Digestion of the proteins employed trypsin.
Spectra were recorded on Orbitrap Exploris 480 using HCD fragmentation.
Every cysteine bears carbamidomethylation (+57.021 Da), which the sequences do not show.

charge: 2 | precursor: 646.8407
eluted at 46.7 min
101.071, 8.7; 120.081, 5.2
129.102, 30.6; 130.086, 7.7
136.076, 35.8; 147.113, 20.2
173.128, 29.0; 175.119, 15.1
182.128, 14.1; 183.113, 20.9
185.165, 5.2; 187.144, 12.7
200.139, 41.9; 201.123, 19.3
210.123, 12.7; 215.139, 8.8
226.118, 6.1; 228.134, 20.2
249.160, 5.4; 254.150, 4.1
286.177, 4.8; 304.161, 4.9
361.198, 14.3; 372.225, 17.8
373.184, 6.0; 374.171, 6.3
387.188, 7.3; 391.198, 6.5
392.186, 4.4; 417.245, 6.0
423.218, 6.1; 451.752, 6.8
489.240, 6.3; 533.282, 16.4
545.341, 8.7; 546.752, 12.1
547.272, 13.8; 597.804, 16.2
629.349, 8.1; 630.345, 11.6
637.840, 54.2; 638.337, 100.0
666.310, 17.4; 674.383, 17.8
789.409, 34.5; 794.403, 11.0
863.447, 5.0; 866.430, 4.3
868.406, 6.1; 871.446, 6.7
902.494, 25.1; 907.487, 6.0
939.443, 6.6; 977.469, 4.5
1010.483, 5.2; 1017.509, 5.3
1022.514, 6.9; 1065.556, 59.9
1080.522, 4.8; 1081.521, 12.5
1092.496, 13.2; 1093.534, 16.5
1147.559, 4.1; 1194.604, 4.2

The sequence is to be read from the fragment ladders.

The precursor is at m/z 646.8407, its charge is 2+, and its neutral mass is 1291.667 Da.

y series (read from the C-terminus; start 19.018, water plus a proton):
y1 175.119: +156.101 = R
y2 304.161: +129.042 = E
y3 417.245: +113.084 = L/I
y4 545.341: +128.096 = K
y5 674.383: +129.042 = E
y6 789.409: +115.026 = D
y7 902.494: +113.085 = L/I
y8 1065.556: +163.062 = Y
Beyond the last y ion, up to the whole peptide (MH+): 227.12 = a gap (could be L/I + N, or Q + V, in either order)

b series, read from the N-terminus, beginning at a proton (1.007):
b2 228.134: +227.127 = a gap (could be A + R, or L/I + N, or Q + V, in either order)
b3 391.198: +163.064 = Y

These steps get as far as {227.127}YLDEKLER, leaving the gaps open. L is written for L/I.

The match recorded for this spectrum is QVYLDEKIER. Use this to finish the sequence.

227.127 Da is QV, whose residues add up to 227.127.
The whole peptide comes to 1291.677 Da, against 1291.667 measured.

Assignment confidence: 0.90
Interpreted peaks:
m/z 175.119: y1
m/z 304.161: y2
m/z 417.245: y3
m/z 545.341: y4
m/z 674.383: y5
m/z 789.409: y6
m/z 902.494: y7
m/z 451.752: y7 2+
m/z 1065.556: y8
m/z 533.282: y8 2+
m/z 228.134: b2
m/z 391.198: b3
m/z 210.123: b2-H2O
m/z 373.184: b3-H2O
m/z 374.171: b3-NH3
m/z 101.071: a1
m/z 200.139: a2
m/z 637.840: prec-H2O 2+
m/z 638.337: prec-NH3 2+
m/z 136.076: imm(Y)